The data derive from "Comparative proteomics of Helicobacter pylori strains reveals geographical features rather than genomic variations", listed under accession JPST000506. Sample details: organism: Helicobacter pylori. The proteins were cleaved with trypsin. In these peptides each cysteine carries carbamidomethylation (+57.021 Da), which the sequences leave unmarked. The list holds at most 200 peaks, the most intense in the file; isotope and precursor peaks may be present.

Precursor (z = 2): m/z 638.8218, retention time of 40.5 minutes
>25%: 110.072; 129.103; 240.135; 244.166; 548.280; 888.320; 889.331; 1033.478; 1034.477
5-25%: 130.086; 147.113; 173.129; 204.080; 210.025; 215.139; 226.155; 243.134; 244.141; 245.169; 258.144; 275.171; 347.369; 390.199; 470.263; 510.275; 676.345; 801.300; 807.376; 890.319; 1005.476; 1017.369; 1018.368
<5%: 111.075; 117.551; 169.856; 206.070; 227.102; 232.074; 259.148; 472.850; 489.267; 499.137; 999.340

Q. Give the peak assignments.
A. 147.11 (y1 +K), 244.17 (y2 +P), 470.26 (y4 +PE), 548.28 (b4), 676.35 (b5 +Q), 807.38 (b6 +M), 1033.48 (b8 +PE), 129.10 (y1-H2O), 130.09 (y1-NH3), 226.16 (y2-H2O), 1005.48 (a8), 227.10 (int. PE), 245.17 (y2 M+1), 1034.48 (b8 M+1)

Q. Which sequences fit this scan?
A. RLYDQMPEPK, probability 99%